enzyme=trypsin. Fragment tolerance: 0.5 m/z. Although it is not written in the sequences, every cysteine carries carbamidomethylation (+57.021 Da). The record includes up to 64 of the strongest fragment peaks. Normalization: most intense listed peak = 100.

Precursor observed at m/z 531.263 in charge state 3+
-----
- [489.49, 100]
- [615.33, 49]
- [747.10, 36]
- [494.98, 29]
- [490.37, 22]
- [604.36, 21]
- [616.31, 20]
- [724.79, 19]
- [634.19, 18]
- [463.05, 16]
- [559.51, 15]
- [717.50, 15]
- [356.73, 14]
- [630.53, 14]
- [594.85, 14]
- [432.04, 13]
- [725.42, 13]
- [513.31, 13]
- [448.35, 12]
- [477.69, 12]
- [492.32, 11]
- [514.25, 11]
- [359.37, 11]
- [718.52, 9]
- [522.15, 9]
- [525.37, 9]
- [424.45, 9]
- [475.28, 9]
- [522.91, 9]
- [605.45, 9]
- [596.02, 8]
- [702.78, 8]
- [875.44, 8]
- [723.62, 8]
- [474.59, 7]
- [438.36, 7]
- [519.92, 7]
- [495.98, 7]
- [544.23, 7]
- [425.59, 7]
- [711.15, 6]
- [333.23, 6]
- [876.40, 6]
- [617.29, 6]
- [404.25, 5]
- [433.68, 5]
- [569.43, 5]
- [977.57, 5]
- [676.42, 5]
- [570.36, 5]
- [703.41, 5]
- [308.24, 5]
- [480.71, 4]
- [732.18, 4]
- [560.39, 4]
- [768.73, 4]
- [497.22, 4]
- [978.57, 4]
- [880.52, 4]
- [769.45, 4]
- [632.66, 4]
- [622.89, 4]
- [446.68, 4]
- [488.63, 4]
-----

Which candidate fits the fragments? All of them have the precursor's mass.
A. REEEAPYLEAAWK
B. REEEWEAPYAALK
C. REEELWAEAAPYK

The peptide is REEEAPYLEAAWK (A).

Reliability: 0.99
Ions assigned: 333.23 [y2] | 356.73 [b6^2+] | 359.37 [y6^2+] | 404.25 [y3] | 438.36 [b7^2+] | 475.28 [y4] | 489.49 [y8^2+] | 494.98 [b8^2+] | 544.23 [b4] | 559.51 [b9^2+] | 594.85 [b10^2+] | 604.36 [y5] | 605.45 [y5 13C] | 615.33 [b5] | 616.31 [b5 13C] | 630.53 [b11^2+] | 717.50 [y6] | 723.62 [b12^2+] | 875.44 [b7] | 876.40 [b7 13C] | 880.52 [y7] | 977.57 [y8]